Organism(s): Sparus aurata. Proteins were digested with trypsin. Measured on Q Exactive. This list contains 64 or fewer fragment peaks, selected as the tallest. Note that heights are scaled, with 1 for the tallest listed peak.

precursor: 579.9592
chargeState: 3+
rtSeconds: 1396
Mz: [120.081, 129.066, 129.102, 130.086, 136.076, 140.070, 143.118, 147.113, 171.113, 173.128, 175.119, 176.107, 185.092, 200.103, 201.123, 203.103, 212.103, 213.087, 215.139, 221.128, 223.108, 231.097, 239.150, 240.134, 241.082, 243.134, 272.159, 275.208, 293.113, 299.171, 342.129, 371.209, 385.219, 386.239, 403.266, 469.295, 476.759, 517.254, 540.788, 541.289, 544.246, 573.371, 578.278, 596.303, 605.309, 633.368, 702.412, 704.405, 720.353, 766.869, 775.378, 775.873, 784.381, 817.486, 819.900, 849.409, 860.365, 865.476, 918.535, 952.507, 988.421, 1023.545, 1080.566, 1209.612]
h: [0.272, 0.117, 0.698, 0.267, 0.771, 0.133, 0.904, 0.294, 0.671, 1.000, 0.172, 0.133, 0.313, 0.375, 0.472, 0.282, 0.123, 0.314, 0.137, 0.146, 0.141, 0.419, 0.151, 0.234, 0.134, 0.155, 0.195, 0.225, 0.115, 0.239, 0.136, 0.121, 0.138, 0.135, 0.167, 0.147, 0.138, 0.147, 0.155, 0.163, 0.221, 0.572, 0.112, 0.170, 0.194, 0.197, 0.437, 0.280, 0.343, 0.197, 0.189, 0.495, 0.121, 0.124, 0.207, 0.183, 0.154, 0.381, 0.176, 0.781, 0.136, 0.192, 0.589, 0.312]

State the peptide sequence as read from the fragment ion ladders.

The precursor sits at m/z 579.9592 with charge 3+, so the neutral mass is 1736.856 Da.

y ions read from the C-terminal end; the starting point is water plus a proton (19.018):
y1 147.113: +128.095 = K
y2 275.208: +128.095 = K
y3 403.266: +128.058 = Q
y5 573.371: +170.105 = a gap that fits A + V, or G + L/I (order open)
y6 702.412: +129.041 = E
y7 865.476: +163.064 = Y
y8 952.507: +87.031 = S
y9 1023.545: +71.038 = A
y10 1080.566: +57.021 = G
y11 1209.612: +129.046 = E
MH+ minus the last y ion: 528.25 = unidentified residues

The b series is read from the N-terminus and starts from a proton (1.007):
b2 171.113: +170.106 = a gap that fits A + V, or G + L/I (order open)
b3 299.171: +128.058 = Q

Given the precursor mass, the b ion at 299.171 and the y ion at 1209.612 break bonds that are 230.09 apart: a gap that fits E + T (order open)

Result: <gap 170.106>Q<gap 230.09>EGASYE<gap 170.105>QKK, incomplete where a mass is shown.

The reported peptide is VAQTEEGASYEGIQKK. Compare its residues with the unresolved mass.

170.106: VA, 170.106 by calculation
230.09: TE, 230.090 by calculation
170.105: GI, 170.106 by calculation
Its calculated mass is 1736.858 Da, and the precursor gives 1736.856.

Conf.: secure
Annotated peaks: int GA = 129.066 | y1-H2O = 129.102 | y1-NH3 = 130.086 | Y immonium = 136.076 | a2 = 143.118 | y1 = 147.113 | b2 = 171.113 | int AQ = 200.103 | int TE-CO = 203.103 | int TE-H2O = 213.087 | int TE = 231.097 | y2 = 275.208 | int YE = 293.113 | b3 = 299.171 | y3-NH3 = 386.239 | y3 = 403.266 | y8^2+ = 476.759 | y10^2+ = 540.788 | y10^2+ isotope = 541.289 | y5 = 573.371 | y11-H2O^2+ = 596.303 | y11^2+ = 605.309 | y6 = 702.412 | y13^2+ = 720.353 | y14-H2O^2+ = 775.378 | y14-NH3^2+ = 775.873 | y14^2+ = 784.381 | y15^2+ = 819.900 | y7 = 865.476 | y8 = 952.507 | y9 = 1023.545 | y10 = 1080.566 | y11 = 1209.612